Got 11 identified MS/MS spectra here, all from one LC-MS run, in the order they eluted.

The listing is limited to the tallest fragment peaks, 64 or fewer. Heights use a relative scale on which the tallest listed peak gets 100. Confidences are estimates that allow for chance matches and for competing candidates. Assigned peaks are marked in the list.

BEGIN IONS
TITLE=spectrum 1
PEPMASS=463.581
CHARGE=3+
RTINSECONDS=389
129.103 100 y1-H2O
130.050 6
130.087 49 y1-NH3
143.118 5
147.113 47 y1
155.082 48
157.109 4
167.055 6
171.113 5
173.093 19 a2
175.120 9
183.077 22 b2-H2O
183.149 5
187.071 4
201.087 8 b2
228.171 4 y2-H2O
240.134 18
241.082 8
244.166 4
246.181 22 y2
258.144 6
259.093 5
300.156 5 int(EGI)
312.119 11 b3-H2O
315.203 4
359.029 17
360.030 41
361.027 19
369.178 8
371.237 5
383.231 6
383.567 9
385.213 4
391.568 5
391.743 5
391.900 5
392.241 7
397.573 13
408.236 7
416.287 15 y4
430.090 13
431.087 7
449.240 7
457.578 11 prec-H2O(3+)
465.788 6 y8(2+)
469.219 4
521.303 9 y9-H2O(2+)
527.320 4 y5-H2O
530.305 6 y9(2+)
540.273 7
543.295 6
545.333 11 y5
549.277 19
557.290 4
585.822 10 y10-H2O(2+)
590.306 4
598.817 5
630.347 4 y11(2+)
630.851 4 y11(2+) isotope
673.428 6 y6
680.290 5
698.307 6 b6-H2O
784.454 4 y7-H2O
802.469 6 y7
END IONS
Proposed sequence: EAEEKEKEGIVK
Confidence in the match: confident
PTMs: none
Chemical formula: C59H101N15O23
Share of listed intensity explained: 51%
From protein: FACT complex subunit SPT16 (SUPT16H, Q9Y5B9)
Measured neutral mass: 1387.721 Da

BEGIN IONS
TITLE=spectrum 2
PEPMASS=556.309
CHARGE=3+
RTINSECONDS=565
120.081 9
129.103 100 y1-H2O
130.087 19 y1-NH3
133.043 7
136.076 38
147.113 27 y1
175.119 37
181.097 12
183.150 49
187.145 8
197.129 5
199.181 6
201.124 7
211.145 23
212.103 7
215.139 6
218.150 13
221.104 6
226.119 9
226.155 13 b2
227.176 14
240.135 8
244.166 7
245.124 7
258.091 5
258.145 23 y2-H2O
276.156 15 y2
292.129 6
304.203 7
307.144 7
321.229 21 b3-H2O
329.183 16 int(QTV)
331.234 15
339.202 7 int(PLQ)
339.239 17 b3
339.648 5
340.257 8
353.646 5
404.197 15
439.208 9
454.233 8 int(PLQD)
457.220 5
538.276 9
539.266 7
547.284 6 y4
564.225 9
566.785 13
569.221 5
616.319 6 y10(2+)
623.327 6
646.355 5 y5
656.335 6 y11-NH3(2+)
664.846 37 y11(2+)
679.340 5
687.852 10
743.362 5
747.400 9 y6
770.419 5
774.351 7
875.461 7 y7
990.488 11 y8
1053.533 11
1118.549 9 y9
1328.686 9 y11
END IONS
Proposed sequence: KPIPLQDQTVRDEK
Confidence in the match: confident
PTMs: none
Chemical formula: C72H123N21O24
Share of listed intensity explained: 45%
From protein: G patch domain-containing protein 1 (GPATCH1, Q9BRR8)
Measured neutral mass: 1665.905 Da

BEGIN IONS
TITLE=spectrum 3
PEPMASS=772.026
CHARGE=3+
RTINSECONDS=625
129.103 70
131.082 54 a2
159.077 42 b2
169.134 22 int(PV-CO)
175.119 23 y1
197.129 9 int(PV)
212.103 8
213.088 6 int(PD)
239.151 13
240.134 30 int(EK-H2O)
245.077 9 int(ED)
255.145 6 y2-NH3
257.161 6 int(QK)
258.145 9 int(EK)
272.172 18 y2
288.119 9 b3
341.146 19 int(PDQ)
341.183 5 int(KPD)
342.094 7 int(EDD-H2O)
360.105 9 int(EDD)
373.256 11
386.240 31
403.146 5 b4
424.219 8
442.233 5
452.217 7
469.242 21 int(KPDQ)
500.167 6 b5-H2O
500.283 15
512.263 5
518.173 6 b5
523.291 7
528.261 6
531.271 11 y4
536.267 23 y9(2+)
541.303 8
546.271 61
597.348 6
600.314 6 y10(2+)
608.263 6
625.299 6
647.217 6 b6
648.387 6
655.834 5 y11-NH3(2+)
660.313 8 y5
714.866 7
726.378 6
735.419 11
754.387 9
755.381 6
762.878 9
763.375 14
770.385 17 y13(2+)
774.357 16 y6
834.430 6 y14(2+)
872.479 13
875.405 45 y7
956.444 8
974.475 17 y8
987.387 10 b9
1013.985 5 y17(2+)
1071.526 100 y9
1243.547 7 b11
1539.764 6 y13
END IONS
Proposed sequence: SAEDDEKPDQKPVTNEC[+57.0215]VPR
Confidence in the match: confident
PTMs: carbamidomethylation on C17
Chemical formula: C94H152N28O38S
Share of listed intensity explained: 63%
Measured neutral mass: 2313.056 Da

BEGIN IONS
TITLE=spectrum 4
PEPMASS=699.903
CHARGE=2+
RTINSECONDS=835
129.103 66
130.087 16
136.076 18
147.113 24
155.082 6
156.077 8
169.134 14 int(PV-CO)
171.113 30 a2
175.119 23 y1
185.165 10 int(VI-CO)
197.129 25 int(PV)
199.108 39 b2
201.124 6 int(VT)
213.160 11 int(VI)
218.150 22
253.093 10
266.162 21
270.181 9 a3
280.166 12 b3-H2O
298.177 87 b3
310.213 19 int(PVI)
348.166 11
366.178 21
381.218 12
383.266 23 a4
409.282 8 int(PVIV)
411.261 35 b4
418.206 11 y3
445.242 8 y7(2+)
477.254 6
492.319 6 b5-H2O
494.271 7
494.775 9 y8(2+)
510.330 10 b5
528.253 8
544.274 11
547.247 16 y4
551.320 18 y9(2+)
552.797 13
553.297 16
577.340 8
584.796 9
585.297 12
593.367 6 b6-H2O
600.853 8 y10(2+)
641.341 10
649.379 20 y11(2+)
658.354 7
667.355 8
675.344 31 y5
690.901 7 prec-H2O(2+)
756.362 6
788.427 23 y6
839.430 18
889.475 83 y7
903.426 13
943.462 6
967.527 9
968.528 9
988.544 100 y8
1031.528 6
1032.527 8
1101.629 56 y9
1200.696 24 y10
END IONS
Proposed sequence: TPVIVTLKENER
Confidence in the match: confident
PTMs: none
Chemical formula: C61H107N17O20
Share of listed intensity explained: 65%
From protein: Hypoxia up-regulated protein 1 (HYOU1, Q9Y4L1)
Measured neutral mass: 1397.791 Da
Probably mixed in: LDHKFDLM[+15.9949]YAK, 2+, precursor 698.85. Ions: y1 (147.113) | y2 (218.150) | b3 (366.178) | b4 (494.271) | y4 (528.253) | b5 (641.341) | y6 (756.362) | y7 (903.426) | y8 (1031.528)

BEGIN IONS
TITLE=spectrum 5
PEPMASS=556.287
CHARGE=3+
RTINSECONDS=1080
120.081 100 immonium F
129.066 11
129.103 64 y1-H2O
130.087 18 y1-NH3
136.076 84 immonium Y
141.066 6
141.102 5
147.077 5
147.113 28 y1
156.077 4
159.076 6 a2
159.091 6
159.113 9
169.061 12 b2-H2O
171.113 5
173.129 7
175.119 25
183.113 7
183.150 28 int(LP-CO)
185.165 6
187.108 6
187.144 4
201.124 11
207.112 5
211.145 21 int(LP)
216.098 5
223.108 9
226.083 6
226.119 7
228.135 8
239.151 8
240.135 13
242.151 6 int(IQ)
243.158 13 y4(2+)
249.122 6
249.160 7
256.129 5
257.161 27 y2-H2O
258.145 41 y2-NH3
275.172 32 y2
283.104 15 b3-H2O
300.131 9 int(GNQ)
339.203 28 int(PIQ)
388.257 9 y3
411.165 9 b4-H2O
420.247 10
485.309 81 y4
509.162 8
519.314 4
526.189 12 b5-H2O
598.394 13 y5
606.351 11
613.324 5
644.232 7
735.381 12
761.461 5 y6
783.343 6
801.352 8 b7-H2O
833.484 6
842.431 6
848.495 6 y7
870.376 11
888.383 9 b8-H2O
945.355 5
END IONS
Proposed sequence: EGNQDKFSYLPIQK
Confidence in the match: confident
PTMs: none
Chemical formula: C75H115N19O24
Share of listed intensity explained: 70%
From protein: Integrin alpha-6 (ITGA6, P23229)
Measured neutral mass: 1665.839 Da

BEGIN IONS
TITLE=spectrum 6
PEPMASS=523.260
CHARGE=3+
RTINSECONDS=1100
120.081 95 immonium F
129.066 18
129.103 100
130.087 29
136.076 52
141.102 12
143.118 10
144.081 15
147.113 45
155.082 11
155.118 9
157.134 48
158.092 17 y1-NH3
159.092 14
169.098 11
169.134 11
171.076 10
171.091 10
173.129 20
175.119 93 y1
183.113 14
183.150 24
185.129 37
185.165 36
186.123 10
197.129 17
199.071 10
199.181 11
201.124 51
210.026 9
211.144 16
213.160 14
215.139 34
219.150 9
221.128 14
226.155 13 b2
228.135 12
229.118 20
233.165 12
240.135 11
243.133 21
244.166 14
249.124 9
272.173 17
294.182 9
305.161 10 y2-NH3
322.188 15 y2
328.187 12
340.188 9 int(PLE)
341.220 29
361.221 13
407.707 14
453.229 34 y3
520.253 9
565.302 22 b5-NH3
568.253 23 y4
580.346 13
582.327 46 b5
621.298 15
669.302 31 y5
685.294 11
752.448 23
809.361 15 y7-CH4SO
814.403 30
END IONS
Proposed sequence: KPLENLGM[+15.9949]TDMFR
Confidence in the match: confident
PTMs: oxidation on M8
Chemical formula: C67H110N18O21S2
Share of listed intensity explained: 29%
From protein: Plasminogen activator inhibitor 1 (SERPINE1, P05121)
Measured neutral mass: 1566.758 Da

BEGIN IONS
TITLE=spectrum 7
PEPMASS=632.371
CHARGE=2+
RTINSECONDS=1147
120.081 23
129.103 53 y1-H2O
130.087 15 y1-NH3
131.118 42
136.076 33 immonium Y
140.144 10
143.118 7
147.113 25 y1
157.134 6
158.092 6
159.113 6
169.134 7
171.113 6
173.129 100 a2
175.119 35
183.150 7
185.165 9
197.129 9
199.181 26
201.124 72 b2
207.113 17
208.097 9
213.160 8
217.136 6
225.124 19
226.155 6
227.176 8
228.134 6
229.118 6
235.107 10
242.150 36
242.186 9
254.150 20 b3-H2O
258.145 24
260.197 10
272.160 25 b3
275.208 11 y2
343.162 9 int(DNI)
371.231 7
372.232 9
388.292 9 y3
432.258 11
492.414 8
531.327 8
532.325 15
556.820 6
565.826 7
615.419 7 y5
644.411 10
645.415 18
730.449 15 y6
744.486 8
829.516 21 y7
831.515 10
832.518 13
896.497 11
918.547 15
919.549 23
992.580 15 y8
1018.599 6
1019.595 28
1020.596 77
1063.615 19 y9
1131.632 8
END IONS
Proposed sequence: SLAYVDNILKK
Confidence in the match: confident
PTMs: none
Chemical formula: C58H98N14O17
Share of listed intensity explained: 40%
From protein: Serine/threonine-protein kinase N2 (PKN2, Q16513)
Measured neutral mass: 1262.727 Da

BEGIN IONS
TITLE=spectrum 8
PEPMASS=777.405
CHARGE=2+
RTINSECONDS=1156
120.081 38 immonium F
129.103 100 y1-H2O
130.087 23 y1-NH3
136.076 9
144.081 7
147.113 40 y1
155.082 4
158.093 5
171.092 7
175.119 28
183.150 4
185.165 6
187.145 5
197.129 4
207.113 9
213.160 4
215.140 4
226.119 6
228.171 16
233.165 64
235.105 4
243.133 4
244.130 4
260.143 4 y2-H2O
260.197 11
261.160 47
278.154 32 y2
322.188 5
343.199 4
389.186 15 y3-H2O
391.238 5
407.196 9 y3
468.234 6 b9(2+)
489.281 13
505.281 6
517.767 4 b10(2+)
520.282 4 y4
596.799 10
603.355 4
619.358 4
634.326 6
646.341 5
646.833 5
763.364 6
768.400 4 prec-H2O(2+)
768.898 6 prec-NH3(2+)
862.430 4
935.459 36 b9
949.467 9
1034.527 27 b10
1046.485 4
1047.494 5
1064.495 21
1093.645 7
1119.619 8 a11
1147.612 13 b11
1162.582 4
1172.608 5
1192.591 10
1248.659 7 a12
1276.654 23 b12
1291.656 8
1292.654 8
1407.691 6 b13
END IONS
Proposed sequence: RLGFATSSDVIEMK
Confidence in the match: probable
PTMs: none
Chemical formula: C67H112N18O22S
Share of listed intensity explained: 50%
From protein: Exosome RNA helicase MTR4 (MTREX, P42285)
Measured neutral mass: 1552.795 Da

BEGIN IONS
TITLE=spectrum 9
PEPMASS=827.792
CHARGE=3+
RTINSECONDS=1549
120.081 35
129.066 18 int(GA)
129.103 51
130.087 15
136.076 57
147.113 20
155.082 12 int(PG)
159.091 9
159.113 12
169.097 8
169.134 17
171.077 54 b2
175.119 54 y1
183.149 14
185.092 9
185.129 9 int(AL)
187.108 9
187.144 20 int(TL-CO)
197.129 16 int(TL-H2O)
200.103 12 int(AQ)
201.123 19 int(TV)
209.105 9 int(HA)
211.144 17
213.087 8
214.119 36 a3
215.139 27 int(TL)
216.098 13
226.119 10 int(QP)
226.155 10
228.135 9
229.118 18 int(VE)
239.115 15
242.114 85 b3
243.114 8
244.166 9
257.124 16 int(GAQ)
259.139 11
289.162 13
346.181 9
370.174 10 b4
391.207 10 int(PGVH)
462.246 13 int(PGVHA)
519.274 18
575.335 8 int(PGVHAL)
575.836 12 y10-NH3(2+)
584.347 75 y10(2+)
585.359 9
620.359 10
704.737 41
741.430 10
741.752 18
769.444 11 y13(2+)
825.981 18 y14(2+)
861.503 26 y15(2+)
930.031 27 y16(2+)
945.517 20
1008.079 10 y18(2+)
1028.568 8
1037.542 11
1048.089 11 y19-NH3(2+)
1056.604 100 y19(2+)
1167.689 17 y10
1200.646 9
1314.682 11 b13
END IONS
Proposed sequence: [+42.0106]-AGAQPGVHALQLEPPTVVETLRR
Confidence in the match: probable
PTMs: acetylation on the N-terminus
Chemical formula: C109H181N33O33
Share of listed intensity explained: 59%
From protein: 1-phosphatidylinositol 4,5-bisphosphate phosphodiesterase beta-3 (PLCB3, Q01970)
Measured neutral mass: 2480.354 Da

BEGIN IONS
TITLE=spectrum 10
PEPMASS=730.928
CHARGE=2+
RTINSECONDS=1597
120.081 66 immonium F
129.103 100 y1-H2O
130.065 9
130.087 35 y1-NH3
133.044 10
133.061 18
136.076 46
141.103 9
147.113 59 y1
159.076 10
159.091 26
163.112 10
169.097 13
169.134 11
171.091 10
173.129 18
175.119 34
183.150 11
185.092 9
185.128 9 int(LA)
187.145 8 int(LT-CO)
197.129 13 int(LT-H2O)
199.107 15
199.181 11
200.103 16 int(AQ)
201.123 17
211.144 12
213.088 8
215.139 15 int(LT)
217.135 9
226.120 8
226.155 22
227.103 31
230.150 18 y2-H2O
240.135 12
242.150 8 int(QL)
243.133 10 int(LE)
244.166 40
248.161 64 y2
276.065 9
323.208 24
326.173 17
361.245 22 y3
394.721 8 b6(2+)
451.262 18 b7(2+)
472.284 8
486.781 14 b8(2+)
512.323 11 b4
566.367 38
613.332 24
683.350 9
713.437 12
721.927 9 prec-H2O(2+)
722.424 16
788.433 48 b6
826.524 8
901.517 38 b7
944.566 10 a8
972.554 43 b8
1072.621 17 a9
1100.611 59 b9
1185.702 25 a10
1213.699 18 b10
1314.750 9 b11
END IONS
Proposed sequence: RLLEFELAQLTK
Confidence in the match: confident
PTMs: none
Chemical formula: C67H113N17O19
Share of listed intensity explained: 56%
From protein: Rho-associated protein kinase 1 (ROCK1, Q13464)
Measured neutral mass: 1459.841 Da

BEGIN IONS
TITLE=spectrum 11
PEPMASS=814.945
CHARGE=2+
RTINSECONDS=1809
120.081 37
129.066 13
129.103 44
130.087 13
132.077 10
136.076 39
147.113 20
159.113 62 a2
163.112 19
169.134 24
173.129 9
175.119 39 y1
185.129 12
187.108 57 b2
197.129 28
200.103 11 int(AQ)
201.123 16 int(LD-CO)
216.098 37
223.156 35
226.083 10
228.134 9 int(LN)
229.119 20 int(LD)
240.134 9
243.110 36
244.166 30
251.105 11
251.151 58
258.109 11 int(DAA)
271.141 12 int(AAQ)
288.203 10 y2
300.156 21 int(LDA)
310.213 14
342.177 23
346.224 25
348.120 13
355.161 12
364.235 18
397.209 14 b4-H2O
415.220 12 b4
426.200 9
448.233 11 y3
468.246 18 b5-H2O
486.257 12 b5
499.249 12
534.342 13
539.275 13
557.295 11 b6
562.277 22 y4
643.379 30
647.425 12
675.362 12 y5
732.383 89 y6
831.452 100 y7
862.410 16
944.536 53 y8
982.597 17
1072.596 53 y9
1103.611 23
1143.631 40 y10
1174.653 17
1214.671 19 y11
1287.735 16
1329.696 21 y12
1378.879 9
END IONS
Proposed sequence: SVLDAAQIVGLNC[+57.0215]LR
Confidence in the match: confident
PTMs: carbamidomethylation on C13
Chemical formula: C69H121N21O22S
Share of listed intensity explained: 49%
From protein: Heat shock protein 105 kDa (HSPH1, Q92598)
Measured neutral mass: 1627.875 Da

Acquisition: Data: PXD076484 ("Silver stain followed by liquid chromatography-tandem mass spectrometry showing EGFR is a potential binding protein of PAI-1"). This one is from Homo sapiens. Experimental condition: strain: Panc-1; material: pancreatic ductal adenocarcinoma cells; treatment: pull-down with bait Flag-PAI-1; extract: anti-Flag immunoprecipitate. Proteolysis: trypsin. Spectra were recorded on Q Exactive Plus using HCD fragmentation.